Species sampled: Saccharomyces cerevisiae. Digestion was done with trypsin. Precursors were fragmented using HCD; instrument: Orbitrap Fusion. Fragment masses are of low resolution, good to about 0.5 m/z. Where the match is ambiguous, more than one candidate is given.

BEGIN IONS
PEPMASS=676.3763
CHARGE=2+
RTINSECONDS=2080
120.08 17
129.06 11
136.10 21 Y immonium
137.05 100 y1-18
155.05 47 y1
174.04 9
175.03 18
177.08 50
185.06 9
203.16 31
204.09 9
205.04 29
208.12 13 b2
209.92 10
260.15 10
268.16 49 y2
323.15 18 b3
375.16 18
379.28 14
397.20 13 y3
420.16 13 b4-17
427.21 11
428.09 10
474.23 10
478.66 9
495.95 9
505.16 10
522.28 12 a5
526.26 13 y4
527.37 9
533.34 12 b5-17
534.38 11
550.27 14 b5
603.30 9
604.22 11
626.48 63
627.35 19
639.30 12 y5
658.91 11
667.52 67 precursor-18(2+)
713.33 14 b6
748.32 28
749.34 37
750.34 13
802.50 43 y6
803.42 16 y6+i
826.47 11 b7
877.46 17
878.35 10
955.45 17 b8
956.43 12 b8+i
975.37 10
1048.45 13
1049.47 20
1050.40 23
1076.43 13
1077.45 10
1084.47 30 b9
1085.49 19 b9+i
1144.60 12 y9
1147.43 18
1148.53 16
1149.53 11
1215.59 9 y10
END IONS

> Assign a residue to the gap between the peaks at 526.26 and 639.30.
With a residue mass of 113.08, leucine or isoleucine (L/I) matches the gap of 113.04.

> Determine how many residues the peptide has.
Length: 11 residues.

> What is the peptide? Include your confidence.
1. K(+8)ADNIYIEEIK(+8) | very strong

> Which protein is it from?
GMP synthase [glutamine-hydrolyzing] (GUA1, P38625), residues 426 to 436.

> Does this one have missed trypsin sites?
No missed sites.

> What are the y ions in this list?
y1, y2, y3, y4, y5, y6, y9 and y10.